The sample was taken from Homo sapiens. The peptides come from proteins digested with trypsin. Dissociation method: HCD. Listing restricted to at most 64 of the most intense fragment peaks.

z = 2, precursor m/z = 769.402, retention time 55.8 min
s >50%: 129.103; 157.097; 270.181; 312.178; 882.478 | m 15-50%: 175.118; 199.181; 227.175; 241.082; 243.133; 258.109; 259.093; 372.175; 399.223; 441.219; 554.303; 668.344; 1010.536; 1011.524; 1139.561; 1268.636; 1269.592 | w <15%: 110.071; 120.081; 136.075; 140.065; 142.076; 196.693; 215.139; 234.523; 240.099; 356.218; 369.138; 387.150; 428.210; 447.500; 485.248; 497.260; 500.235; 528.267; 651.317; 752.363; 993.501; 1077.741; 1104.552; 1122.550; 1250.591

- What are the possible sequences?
  * [Carbamyl]-LLEEQLTNLEHR [99%]

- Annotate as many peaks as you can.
  110.071 Imm-H, 129.103 a1, 157.097 b1, 175.118 y1, 215.139 internal-LT, 240.099 internal-EQ-H2O, 241.082 internal-EE-H2O, 243.133 internal-LE, 258.109 internal-EQ, 259.093 internal-EE, 270.181 b2, 312.178 y2, 369.138 internal-EEQ-H2O, 372.175 internal-LEE, 387.150 internal-EEQ, 399.223 b3, 441.219 y3, 497.260 y8-NH3 2+, 500.235 internal-LEEQ, 528.267 b4, 554.303 y4, 651.317 y5-NH3, 668.344 y5, 752.363 y6-NH3, 882.478 y7, 993.501 y8-NH3, 1010.536 y8, 1122.550 y9-NH3

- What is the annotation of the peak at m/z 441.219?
  The peak at m/z 441.219 comes from y3, that is, the last 3 residues (EHR), charge 1+.